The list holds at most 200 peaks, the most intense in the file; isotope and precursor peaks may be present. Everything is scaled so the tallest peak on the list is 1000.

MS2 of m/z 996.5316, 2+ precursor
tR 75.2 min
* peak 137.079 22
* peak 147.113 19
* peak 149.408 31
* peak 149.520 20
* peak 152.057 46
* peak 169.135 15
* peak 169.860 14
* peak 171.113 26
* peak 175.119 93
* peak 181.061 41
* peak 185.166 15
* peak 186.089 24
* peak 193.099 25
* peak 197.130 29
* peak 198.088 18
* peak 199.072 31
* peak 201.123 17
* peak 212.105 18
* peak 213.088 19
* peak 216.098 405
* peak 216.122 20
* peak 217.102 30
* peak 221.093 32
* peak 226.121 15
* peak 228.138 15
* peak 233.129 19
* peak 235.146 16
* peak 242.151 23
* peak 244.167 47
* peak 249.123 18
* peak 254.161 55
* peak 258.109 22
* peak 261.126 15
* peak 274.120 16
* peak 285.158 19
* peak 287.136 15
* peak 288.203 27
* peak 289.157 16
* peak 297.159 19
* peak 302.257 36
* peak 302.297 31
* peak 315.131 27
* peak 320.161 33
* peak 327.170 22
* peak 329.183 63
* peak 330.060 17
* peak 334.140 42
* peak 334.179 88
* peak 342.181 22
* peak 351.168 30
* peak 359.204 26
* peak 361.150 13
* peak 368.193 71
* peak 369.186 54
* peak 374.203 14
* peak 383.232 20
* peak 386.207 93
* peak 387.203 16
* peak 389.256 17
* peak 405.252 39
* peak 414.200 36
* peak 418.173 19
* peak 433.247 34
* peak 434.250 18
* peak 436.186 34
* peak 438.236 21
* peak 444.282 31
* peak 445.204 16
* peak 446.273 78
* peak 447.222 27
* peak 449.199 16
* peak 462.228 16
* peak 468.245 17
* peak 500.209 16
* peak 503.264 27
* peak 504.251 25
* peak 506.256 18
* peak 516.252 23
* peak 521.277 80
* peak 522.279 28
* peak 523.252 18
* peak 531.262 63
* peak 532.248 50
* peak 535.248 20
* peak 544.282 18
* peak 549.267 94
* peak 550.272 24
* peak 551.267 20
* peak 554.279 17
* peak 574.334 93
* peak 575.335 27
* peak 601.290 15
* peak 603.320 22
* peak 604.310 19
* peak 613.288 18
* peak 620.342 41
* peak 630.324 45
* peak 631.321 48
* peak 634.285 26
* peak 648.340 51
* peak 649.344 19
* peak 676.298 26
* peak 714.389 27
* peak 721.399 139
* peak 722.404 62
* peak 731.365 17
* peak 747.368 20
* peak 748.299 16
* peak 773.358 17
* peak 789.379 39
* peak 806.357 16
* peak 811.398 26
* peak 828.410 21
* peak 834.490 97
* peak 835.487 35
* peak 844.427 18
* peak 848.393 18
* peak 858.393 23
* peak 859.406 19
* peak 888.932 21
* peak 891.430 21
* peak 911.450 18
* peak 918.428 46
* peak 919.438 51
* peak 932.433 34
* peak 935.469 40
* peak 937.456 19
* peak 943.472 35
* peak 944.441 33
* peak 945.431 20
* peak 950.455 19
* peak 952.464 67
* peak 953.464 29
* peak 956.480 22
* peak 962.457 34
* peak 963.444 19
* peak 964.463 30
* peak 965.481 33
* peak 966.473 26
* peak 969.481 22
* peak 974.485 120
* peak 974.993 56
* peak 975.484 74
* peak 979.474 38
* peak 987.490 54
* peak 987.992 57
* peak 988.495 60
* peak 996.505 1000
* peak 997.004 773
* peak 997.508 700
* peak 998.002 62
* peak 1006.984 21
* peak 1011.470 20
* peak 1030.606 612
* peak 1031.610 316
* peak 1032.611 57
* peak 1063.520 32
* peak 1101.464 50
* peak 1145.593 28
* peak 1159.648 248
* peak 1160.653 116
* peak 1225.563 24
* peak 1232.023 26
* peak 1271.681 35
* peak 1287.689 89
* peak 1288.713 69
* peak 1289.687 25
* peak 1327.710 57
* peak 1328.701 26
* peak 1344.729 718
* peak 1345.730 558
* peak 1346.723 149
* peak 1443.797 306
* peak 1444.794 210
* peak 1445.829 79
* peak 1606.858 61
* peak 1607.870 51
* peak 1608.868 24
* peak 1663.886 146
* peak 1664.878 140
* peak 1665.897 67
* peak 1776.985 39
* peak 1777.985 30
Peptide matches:
* SQIGYVGQEPVLFQGTIR (confidence 0.99)
Modified residues: none | Formula: C90H142N24O27 | Monoisotopic mass: 1991.0476 Da | Precursor error: +0.5 ppm | Share of listed intensity explained: 50% | Backbone bonds with an ion: 14 of 17 | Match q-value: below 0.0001 | Observed mass: 1991.049 Da | Order not shown by the fragments: S1-Q2, G7-Q8, P10-V11
Identified fragments: 1344.729 -> y12 | 1030.606 -> y9 | 1345.730 -> y12 isotope | 216.098 -> b2 | 1031.610 -> y9 isotope | 1443.797 -> y13 | 1159.648 -> y10 | 1444.794 -> y13 isotope | 1346.723 -> y12 2nd isotope | 1663.886 -> y15 | 1664.878 -> y15 isotope | 721.399 -> y6 | 1160.653 -> y10 isotope | 834.490 -> y7 | 549.267 -> b5 | 386.207 -> b4 | 175.119 -> y1 | 574.334 -> y5 | 334.179 -> int. IGY | 446.273 -> y4 | 368.193 -> b4-H2O | 531.262 -> b5-H2O | 329.183 -> b3 | 722.404 -> y6 isotope | 1606.858 -> y14 | 1327.710 -> y12-NH3 | 1032.611 -> y9 2nd isotope | 648.340 -> b6 | 1607.870 -> y14 isotope | 630.324 -> b6-H2O | 620.342 -> a6 | 1776.985 -> y16 | 414.200 -> int. VGQE | 835.487 -> y7 isotope | 433.247 -> int. IGYV | 962.457 -> b9 | 944.441 -> b9-H2O | 320.161 -> int. GYV | 221.093 -> int. GY | 199.072 -> b2-NH3 | 217.102 -> b2 isotope | 1777.985 -> y16 isotope | 197.130 -> int. PV | 315.131 -> int. GQE | 288.203 -> y2 | 575.335 -> y5 isotope | 171.113 -> int. IG | 193.099 -> int. GY-CO | 1608.868 -> y14 2nd isotope | 550.272 -> b5 isotope | 186.089 -> int. GQ | 242.151 -> int. QI | 258.109 -> int. QE | 945.431 -> b9-NH3 | 285.158 -> int. VGQ | 649.344 -> b6 isotope | 434.250 -> int. IGYV isotope | 198.088 -> b2-H2O | 389.256 -> y3 | 169.135 -> int. PV-CO | 287.136 -> int. QGT

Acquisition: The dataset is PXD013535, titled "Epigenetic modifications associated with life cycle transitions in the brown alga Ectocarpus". Taxonomy: Ectocarpus siliculosus. Experimental condition: strain: Ec32; material: histones from isolated nuclei; extract: acid-extracted histones, SDS-PAGE gel band, protease digest. The proteins had been digested by trypsin. Instrument used: Q Exactive HF-X. Fragmentation used: HCD.